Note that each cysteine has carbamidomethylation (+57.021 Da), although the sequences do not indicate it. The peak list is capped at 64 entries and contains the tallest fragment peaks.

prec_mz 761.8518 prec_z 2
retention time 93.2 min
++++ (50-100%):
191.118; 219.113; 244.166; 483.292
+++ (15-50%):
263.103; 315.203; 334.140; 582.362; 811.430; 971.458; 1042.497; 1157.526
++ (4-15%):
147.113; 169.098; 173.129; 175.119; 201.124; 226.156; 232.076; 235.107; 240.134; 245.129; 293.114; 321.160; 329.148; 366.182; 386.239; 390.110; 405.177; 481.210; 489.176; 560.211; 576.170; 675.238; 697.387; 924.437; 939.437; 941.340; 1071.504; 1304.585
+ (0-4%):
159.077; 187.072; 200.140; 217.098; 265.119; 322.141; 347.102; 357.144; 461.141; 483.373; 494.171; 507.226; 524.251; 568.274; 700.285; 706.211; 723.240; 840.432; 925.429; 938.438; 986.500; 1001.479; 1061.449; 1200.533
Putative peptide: FAFDACNDVPAAPK 99%
Modified residues: only the fixed ones; Molecular formula: C68H99N17O21S; Monoisotopic mass: 1521.6922 Da; Explained intensity: 81%; Bonds covered: 12 of 13; Measured neutral mass: 1521.689 Da; Residues the ladder does not order: F1-A2
Labelled peaks: 483.29 is y5; 244.17 is y2; 219.11 is b2; 191.12 is a2; 971.46 is y9; 1042.50 is y10; 1157.53 is y11; 334.14 is int. AFD; 811.43 is y8; 263.10 is int. FD; 582.36 is y6; 315.20 is y3; 147.11 is y1; 1304.59 is y12; 226.16 is y2-H2O; 697.39 is y7; 329.15 is int. NDV; 405.18 is int. AFDA; 240.13 is int. PAA; 481.21 is b4; 390.11 is int. CND; 235.11 is int. FD-CO; 169.10 is int. PA; 489.18 is int. CNDV; 386.24 is y4; 941.34 is b8; 366.18 is b3; 232.08 is int. AC; 187.07 is int. DA; 494.17 is int. FDAC; 159.08 is int. DA-CO; 347.10 is int. DAC; 461.14 is int. DACN

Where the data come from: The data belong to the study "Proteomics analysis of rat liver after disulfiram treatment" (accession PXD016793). Sample from Rattus norvegicus. Conditions of this sample: strain: Sprague-Dawley; material: liver; treatment: none (standard diet alone); dose: 0 mg/kg body weight; medium: standard diet; time: 12 weeks. Digestion of the proteins employed trypsin. Spectra were recorded on Q Exactive using HCD fragmentation.